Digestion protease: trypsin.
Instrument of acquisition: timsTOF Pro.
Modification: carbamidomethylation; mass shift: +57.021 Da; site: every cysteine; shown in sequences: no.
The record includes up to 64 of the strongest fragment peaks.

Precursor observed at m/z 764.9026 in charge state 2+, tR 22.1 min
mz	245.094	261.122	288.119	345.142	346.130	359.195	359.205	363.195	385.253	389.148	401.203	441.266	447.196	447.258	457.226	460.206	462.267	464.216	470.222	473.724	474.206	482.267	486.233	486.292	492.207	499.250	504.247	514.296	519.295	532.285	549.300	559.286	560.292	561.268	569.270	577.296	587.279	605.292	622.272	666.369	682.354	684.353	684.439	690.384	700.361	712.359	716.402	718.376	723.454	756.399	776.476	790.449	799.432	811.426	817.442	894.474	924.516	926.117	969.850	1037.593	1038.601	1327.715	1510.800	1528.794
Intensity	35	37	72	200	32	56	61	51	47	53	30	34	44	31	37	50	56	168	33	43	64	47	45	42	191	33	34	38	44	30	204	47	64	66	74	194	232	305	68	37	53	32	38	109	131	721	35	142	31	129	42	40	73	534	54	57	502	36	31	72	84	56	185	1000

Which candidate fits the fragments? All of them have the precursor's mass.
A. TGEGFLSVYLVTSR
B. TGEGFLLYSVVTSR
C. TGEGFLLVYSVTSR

C.

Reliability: near certain
Identified fragments: b3 288.119 | b4 345.142 | y3 363.195 | y4 462.267 | a5 464.216 | b5-H2O 474.206 | b5 492.207 | y9 2+ 519.295 | y5 549.300 | a6 577.296 | b6-H2O 587.279 | b6 605.292 | a7 690.384 | b7-H2O 700.361 | y6 712.359 | b7 718.376 | precursor-NH3 2+ 756.399 | b8-H2O 799.432 | y7 811.426 | b8 817.442 | y8 924.516 | y9 1037.593 | y9 isotope 1038.601 | precursor 1528.794